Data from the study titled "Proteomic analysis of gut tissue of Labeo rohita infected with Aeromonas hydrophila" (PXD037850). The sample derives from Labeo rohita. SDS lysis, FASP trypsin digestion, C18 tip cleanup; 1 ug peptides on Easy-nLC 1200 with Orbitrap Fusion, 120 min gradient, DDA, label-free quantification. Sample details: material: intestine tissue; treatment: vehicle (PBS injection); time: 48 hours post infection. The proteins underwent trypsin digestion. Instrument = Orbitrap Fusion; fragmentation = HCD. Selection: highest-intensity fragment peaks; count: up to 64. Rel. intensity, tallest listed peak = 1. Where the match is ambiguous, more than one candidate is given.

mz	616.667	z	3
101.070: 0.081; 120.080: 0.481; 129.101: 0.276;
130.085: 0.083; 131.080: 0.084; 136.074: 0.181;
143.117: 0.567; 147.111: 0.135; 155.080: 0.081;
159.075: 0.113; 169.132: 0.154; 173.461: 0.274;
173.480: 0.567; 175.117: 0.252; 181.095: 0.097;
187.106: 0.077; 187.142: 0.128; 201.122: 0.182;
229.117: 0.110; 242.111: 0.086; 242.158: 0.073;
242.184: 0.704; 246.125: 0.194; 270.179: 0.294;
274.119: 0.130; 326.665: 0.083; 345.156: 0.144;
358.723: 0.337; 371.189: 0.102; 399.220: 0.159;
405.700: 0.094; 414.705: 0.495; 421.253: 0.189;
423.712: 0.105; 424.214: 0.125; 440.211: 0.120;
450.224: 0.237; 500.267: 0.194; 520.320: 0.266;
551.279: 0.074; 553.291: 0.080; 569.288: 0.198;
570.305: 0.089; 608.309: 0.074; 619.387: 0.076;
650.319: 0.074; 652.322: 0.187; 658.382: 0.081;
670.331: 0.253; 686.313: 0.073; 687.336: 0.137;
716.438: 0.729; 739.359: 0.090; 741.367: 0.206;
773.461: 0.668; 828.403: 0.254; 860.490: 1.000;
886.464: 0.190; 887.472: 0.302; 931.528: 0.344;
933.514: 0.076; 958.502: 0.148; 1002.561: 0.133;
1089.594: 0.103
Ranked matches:
1. [Carbamidomethyl]-LVETSTASAASGPVVFVR, probability 0.70
2. anything else, probability 0.30
Observed mass: 1846.979 Da
Interpreted peaks: 175.117 is y1, 421.253 is y3, 520.320 is y4, 619.387 is y5, 716.438 is y6, 358.723 is y6²⁺, 773.461 is y7, 860.490 is y8, 931.528 is y9, 1002.561 is y10, 1089.594 is y11, 270.179 is b2, 399.220 is b3, 500.267 is b4, 569.288 is b5-H2O, 670.331 is b6-H2O, 741.367 is b7-H2O, 828.403 is b8-H2O, 143.117 is a1, 242.184 is a2, 131.080 is int. AS-CO, 155.080 is int. GP, 159.075 is int. AS, 201.122 is int. VE-CO, 229.117 is int. VE, 242.111 is int. SGP, 120.080 is Imm-F